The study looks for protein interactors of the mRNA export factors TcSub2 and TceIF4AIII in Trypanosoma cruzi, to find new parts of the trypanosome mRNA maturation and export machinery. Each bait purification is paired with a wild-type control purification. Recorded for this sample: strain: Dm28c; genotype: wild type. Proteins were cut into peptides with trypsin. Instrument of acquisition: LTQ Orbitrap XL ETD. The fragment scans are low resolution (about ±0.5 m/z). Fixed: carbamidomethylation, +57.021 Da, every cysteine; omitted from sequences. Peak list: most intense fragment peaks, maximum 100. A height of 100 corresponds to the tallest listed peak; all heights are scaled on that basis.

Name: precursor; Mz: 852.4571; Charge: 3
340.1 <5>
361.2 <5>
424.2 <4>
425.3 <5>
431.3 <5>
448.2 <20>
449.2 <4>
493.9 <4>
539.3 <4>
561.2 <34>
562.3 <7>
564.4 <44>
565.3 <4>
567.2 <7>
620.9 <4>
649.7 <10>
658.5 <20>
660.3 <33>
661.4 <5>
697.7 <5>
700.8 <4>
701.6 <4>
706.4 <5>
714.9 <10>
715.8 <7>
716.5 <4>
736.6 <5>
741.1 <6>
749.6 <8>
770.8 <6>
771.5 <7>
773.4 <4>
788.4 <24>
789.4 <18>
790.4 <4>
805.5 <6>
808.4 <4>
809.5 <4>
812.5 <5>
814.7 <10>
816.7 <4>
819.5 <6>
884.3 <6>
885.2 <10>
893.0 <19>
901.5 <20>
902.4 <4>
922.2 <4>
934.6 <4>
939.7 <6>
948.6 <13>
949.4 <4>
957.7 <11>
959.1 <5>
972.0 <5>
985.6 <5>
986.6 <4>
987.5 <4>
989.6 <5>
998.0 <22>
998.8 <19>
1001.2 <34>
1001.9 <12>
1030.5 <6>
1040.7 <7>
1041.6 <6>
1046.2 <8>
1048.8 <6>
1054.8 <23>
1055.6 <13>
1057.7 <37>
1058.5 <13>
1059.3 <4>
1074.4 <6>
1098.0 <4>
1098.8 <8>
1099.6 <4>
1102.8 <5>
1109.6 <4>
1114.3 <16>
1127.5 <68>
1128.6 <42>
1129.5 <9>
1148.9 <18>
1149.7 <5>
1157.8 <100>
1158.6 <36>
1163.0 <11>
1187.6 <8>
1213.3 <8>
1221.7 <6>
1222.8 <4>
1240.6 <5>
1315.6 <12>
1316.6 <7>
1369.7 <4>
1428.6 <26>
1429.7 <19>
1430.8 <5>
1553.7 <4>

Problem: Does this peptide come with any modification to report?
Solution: No modification to report.

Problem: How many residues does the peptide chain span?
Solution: Its length is 23 residues.

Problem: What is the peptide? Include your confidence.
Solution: IQSILSETGEKELPELQVLSEGR, probability 99%

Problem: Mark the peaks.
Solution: 361.2 [y3] | 424.2 [b4-H2O] | 448.2 [y4] | 449.2 [y4 iso1] | 561.2 [y5] | 562.3 [y5 iso1] | 564.4 [y10^2] | 620.9 [y11^2] | 658.5 [b12^2] | 660.3 [y6] | 661.4 [y6 iso1] | 714.9 [b13^2] | 771.5 [b7] | 788.4 [y7] | 814.7 [y22^3] | 893.0 [y16^2] | 901.5 [y8] | 902.4 [y8 iso1] | 948.6 [b17^2 or y17-H2O^2] | 957.7 [y17^2] | 998.0 [b18^2] | 1001.2 [y18^2] | 1030.5 [y9] | 1054.8 [b19^2] | 1057.7 [y19^2] | 1098.0 [b20^2] | 1109.6 [y10-H2O] | 1114.3 [y20^2] | 1127.5 [y10] | 1128.6 [y10 iso1] | 1157.8 [y21^2] | 1163.0 [b21^2] | 1221.7 [y22^2] | 1240.6 [y11] | 1315.6 [b12] | 1316.6 [b12 iso1] | 1369.7 [y12] | 1428.6 [b13] | 1429.7 [b13 iso1]

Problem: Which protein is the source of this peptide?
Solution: Uncharacterized protein (TCDM_01567, V5BYJ2), residues 27 to 49.